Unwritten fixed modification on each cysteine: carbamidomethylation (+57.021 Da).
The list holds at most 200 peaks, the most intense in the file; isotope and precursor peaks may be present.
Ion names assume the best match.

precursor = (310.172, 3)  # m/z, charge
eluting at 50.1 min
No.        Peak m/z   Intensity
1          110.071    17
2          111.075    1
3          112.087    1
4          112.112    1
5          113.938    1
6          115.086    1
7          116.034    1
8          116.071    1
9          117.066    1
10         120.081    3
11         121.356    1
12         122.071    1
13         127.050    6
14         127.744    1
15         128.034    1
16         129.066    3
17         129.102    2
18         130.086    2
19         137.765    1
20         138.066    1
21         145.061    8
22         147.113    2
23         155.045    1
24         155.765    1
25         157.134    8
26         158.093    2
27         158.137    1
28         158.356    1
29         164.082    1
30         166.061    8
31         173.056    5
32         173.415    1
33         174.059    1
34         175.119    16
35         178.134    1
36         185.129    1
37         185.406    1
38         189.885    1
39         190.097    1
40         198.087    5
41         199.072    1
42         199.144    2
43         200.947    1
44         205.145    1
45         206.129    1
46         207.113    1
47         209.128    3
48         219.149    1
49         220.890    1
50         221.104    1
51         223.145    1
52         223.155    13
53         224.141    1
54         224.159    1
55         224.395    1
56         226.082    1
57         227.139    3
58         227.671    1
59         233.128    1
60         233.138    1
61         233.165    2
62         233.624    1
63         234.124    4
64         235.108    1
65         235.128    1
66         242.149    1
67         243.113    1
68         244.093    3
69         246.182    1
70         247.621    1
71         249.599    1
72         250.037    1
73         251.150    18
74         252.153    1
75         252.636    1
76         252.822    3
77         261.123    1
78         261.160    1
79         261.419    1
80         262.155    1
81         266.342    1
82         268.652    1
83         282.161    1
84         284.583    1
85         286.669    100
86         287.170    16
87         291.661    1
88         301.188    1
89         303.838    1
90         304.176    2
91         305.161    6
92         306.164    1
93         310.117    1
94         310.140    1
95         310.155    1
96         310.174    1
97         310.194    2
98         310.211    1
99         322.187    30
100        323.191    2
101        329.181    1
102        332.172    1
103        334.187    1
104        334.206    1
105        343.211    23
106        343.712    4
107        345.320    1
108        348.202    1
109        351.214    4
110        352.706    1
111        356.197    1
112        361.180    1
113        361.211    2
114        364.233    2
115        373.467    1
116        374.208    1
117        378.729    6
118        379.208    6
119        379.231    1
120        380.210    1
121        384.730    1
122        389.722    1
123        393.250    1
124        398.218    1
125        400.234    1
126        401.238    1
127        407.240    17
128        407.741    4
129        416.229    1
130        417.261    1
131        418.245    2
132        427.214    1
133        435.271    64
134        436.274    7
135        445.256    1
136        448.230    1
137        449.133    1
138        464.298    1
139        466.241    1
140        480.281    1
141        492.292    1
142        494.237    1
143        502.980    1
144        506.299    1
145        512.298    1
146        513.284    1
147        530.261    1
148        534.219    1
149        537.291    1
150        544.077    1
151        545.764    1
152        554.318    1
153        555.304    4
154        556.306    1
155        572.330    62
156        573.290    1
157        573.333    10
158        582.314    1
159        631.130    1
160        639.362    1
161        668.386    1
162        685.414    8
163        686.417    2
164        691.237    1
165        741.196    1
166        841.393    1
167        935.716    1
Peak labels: 175.119 y1 +R; 322.187 y2 +F; 435.271 y3 +I; 572.330 y4 +H; 286.669 y4^2+; 685.414 y5 +I; 343.211 y5^2+; 378.729 y6^2+ +A; 252.822 y6^3+; 407.240 y7^2+ +G; 173.056 b2 +N[+0.9840]G; 244.093 b3 +A; 494.237 b5 +IH; 247.621 b5^2+; 158.093 y1-NH3; 304.176 y2-H2O; 305.161 y2-NH3; 417.261 y3-H2O; 418.245 y3-NH3; 554.318 y4-H2O; 555.304 y4-NH3; 668.386 y5-NH3; 155.045 b2-H2O; 226.082 b3-H2O; 145.061 a2; 466.241 a5; 310.174 p^3+; 129.066 GA internal; 157.134 AI-CO internal; 185.129 AI internal; 223.155 IH-CO internal; 233.165 IF-CO internal; 242.149 GAI internal; 251.150 IH internal; 261.160 IF internal; 364.233 IHI internal; 379.208 GAIH internal; 398.218 HIF internal; 110.071 imm. H; 112.087 imm. R-NH3; 120.081 imm. F; 111.075 imm. H iso1; 158.137 AI-CO internal iso1; 174.059 b2 iso1; 224.159 IH-CO internal iso1; 252.153 IH internal iso1; 287.170 y4^2+ iso1; 306.164 y2-NH3 iso1; 323.191 y2 iso1; 343.712 y5^2+ iso1; 379.231 y6^2+ iso1; 380.210 GAIH internal iso1; 407.741 y7^2+ iso1; 436.274 y3 iso1; 556.306 y4-NH3 iso1; 573.333 y4 iso1; 686.417 y5 iso1
Peptide call: N[+0.9840]GAIHIFR
Confidence: very strong, 99%
Share of listed intensity explained: 84%
Backbone bonds with an ion: 7 of 7
Protein match: Periostin (POSTN, Q15063)
Position in protein: 482-489
Species: Homo sapiens
Residues the ladder does not order: none

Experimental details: Source species: Homo sapiens. Recorded for this sample: clinical group: histologically normal; time: adult; material: prostate; extract: SDS-PAGE gel protein fractionation; method: gel fractionation, LTQ Orbitrap Elite; fraction: 10. Digestion was done with trypsin. Fragmentation technique: HCD.